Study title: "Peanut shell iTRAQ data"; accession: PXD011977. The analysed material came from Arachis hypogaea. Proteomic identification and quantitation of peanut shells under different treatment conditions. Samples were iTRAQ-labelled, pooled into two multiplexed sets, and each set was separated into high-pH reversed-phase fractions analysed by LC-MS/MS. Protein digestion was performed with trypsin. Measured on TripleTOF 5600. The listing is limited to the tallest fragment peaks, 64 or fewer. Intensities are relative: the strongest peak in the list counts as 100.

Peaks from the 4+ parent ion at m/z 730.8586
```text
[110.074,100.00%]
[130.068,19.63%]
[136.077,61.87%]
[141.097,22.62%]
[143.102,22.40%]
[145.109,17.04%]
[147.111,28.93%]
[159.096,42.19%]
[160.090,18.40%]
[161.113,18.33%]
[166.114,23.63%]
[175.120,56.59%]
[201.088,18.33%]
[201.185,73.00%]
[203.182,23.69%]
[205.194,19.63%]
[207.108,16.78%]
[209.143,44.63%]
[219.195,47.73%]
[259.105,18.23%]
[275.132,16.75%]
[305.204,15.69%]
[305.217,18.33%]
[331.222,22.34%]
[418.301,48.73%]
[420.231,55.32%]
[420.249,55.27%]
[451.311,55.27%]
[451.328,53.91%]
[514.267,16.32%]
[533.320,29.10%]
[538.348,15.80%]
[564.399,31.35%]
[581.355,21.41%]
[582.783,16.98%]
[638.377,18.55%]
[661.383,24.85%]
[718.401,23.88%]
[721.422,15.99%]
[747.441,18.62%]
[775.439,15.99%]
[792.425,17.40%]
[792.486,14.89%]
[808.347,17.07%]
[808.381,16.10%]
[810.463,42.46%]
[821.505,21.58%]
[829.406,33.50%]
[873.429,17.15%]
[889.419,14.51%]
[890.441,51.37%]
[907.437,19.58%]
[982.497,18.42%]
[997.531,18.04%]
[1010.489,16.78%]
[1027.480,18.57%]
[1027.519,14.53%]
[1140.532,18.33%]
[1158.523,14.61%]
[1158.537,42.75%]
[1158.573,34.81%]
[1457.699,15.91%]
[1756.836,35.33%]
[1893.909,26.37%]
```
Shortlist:
1) (itraq8)-DLQNN(deam)HHVAEIADYAVSEYDRR (prob. 70%)
2) (itraq8)-DLQN(deam)NHHVAEIADYAVSEYDRR (prob. 30%)
Positional isomers that this scan does not fully resolve.
Protein match: Cystatin domain-containing protein (Ahy_A04g021117, A0A445DJF9)
Taxon: Arachis hypogaea
Ions assigned, taking the likeliest candidate:
- imm H, 110.074
- imm Y, 136.077
- y2 2+, 166.114
- y1, 175.120
- y2, 331.222
- b6 2+, 514.267
- b2, 533.320
- b7 2+, 582.783
- b3, 661.383
- b4, 775.439
- y6-NH3, 808.347
- y14 2+, 829.406
- b5-NH3, 873.429
- b5, 890.441
- y7-NH3, 907.437
- b6-NH3, 1010.489
- b6, 1027.519
- y9-H2O, 1140.532
- y9, 1158.537
- y12, 1457.699
- y15, 1756.836
- y16, 1893.909